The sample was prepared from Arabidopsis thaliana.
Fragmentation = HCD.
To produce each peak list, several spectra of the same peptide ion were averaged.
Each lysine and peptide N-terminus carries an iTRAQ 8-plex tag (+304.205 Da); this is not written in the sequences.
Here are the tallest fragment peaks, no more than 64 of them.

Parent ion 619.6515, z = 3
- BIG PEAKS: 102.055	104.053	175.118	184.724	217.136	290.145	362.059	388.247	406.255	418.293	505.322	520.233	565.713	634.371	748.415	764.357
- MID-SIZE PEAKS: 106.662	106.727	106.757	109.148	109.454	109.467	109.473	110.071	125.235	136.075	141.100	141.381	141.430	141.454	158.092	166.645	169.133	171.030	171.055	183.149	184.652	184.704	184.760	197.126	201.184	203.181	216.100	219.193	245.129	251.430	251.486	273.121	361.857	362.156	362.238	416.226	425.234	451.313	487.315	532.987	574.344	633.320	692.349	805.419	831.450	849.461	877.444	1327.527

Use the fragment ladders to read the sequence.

The 3+ precursor at m/z 619.6515 corresponds to a neutral mass of 1855.933 Da.

y series | from C-terminus | start H2O + H+ (19.018):
y1 175.118: +156.100 = R
y2 290.145: +115.027 = D
y4 520.233: +230.088 = possibly E + T (order not shown)
y5 633.320: +113.087 = L/I
y6 764.357: +131.037 = M
y7 877.444: +113.087 = L/I
Remainder from the last y ion to MH+: 979.50 = a stretch of undetermined residues

b ladder from the N-terminus, baseline proton = 1.007:
b1 406.255: +405.248 = T with the terminal +304.21
b2 505.322: +99.067 = V
b3 634.371: +129.049 = E
b4 748.415: +114.044 = N
b5 849.461: +101.046 = T

Between the cleavages of b 849.461 and y 877.444, by the precursor mass: 131.04 = M

Putting the steps together: TVENTMLML[gap 230.088]DR. This is not a full sequence. Read L as L or I.

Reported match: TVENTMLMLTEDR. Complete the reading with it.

- TE: calculated 230.090, observed 230.088
Whole peptide: calculated 1855.933 Da, measured 1855.933.

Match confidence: 99%
Peak annotations:
102.055	imm(E)
104.053	imm(M)
158.092	y1-NH3+
175.118	y1+
273.121	y2-NH3+
290.145	y2+
406.255	b1+
487.315	b2-H2O+
505.322	b2+
520.233	y4+
633.320	y5+
634.371	b3+
748.415	b4+
764.357	y6+
831.450	b5-H2O+
849.461	b5+
877.444	y7+